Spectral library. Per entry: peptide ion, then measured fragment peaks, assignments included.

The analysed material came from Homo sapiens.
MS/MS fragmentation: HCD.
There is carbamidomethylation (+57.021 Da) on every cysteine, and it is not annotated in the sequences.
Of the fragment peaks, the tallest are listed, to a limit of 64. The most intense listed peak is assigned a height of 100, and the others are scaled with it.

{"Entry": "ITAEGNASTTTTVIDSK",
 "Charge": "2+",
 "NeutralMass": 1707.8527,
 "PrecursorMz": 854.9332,
 "ms2": {"114.962": 5, "126.559": 5, "129.102": [9, "y1-H2O"], "197.129": [23, "b2-H2O"], "201.089": [9, "internal-AE"], "215.139": [16, "b2"], "225.384": 7, "234.145": [42, "y2"], "263.346": 8, "268.165": [22, "b3-H2O"], "294.952": 16, "349.172": [71, "y3"], "415.222": [11, "b4"], "444.246": [11, "y4-H2O"], "462.258": [100, "y4"], "506.225": 12, "526.225": 19, "569.262": [20, "b6-NH3"], "622.290": 11, "640.299": [19, "b7-NH3"], "662.378": [17, "y6"], "763.409": [12, "y7"], "864.472": [21, "y8"], "965.507": [44, "y9"], "1052.543": [81, "y10"], "1123.587": [47, "y11"], "1294.648": [15, "y13"], "1295.651": [20, "y13 isotope"], "1491.425": 13}}
Probability: 99%